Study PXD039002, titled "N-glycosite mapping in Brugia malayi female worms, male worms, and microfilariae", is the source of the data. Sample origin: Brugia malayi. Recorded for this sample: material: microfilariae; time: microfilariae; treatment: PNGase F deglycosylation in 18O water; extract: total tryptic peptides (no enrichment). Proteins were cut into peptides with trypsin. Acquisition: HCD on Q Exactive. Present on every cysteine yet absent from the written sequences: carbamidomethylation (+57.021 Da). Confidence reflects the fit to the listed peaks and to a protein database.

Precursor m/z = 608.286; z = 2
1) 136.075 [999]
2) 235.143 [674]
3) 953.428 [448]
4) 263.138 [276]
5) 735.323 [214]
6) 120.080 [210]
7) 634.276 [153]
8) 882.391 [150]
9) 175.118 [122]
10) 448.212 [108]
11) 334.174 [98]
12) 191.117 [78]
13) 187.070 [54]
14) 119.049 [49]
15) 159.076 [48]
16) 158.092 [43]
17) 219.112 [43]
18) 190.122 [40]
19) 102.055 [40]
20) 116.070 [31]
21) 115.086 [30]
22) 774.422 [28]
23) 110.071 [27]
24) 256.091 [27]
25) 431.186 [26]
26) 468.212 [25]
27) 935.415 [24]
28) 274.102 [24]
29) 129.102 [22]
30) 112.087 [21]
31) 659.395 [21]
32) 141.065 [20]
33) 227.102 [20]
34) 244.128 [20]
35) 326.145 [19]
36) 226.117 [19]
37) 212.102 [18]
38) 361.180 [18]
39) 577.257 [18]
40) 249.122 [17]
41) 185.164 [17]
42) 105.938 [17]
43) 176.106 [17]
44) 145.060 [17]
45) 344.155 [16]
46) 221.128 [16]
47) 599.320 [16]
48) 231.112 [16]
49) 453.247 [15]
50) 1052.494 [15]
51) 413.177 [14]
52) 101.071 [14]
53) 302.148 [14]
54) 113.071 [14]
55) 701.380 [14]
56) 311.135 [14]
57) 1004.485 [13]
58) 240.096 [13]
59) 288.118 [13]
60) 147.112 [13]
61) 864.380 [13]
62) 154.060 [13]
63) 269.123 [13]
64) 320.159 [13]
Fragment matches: 175.118 [y(1)], 361.180 [y(3)], 448.212 [y(4)], 577.257 [y(5)], 634.276 [y(6)], 735.323 [y(7)], 882.391 [y(8)], 953.428 [y(9)], 1052.494 [y(10)], 263.138 [b(2)], 334.174 [b(3)], 158.092 [y(1)-NH3], 344.155 [y(3)-NH3], 431.186 [y(4)-NH3], 864.380 [y(8)-H2O], 935.415 [y(9)-H2O], 468.212 [y(9)-H2O++], 235.143 [a(2)], 141.065 [int(TG-H2O)], 145.060 [int(SG)], 159.076 [int(TG)], 187.070 [int(GE)], 191.117 [int(AF-CO)], 219.112 [int(AF)], 221.128 [int(FT-CO)], 231.112 [int(FT-H2O)], 249.122 [int(FT)], 256.091 [int(GES-H2O)], 274.102 [int(GES)], 288.118 [int(TGE)], 302.148 [int(AFT-H2O)], 320.159 [int(AFT)], 102.055 [E immonium], 112.087 [R-NH3 immonium], 120.080 [F immonium], 136.075 [Y immonium]
Peptide candidates:
  YVAFTGESGER - high, 99%
Chemical formula: C53H78N14O19
Monoisotopic mass: 1214.5568 Da
Bond coverage: 9 of 10
From protein: Endoplasmic reticulum chaperone BIP (Bm13661, A0A0H5S5G0)
Precursor neutral mass: 1214.557 Da
Specificity: one end was not made by the enzyme
Order not fixed by the main ion series: G9-E10